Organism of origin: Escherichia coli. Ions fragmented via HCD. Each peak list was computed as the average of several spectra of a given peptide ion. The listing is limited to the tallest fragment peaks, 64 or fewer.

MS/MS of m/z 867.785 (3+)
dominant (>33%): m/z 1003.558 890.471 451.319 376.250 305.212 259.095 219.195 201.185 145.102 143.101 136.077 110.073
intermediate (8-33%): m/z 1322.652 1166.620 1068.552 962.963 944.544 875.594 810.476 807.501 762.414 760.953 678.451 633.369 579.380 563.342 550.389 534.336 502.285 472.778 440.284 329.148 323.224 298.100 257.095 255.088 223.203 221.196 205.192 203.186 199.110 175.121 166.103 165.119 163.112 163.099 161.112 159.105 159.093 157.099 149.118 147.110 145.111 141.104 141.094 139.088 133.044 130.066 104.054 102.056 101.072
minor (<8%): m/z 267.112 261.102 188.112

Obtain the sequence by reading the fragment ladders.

The uncharged mass of the precursor at m/z 867.785 (3+) is 2600.333 Da.

The y-ion series, read from the C-terminus, with a start of 19.018 (water plus a proton):
y1 451.319: +432.301 = K(+304.21)
y2 579.380: +128.061 = Q
y3 678.451: +99.071 = V
y4 807.501: +129.050 = E
y5 944.544: +137.043 = H
y? 1322.652: +378.108 = a stretch that the mass alone does not identify
Spacing between the final y ion and MH+: 1278.69 = a stretch that the mass alone does not identify

b ions in order from the N-terminus, measured from a proton (1.007):
b1 376.250: +375.243 = A with the terminal +304.21
b3 633.369: +257.119 = perhaps A + W, or E + Q (order unknown)
b4 762.414: +129.045 = E
b5 890.471: +128.057 = Q
b6 1003.558: +113.087 = L/I
b7 1166.620: +163.062 = Y

From b 1166.620, y 1322.652 and the neutral mass: 113.08 = L/I

So far the sequence reads (itraq8)-A{257.119}EQLYL{378.108}HEVQK(itraq8), with masses in place of the unread parts. L stands for leucine or isoleucine, which have the same mass.

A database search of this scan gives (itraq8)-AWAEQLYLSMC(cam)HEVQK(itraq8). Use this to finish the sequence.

The gap of 257.119 is WA, calculated 257.116.
The gap of 378.108 is SMC(cam), calculated 378.103.
The whole peptide comes to 2600.334 Da, against 2600.333 measured.

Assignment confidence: secure, 99%
Fragment ions:
101.072 → immonium Q
102.056 → immonium E
104.054 → immonium M
110.073 → immonium H
133.044 → immonium C(cam)
136.077 → immonium Y
159.093 → immonium W
305.212 → whole tag
329.148 → int(AEQ)
376.250 → b1
451.319 → y1
472.778 → y5++
534.336 → a2
579.380 → y2
633.369 → b3
678.451 → y3
762.414 → b4
807.501 → y4
890.471 → b5
944.544 → y5
1003.558 → b6
1166.620 → b7
1322.652 → y8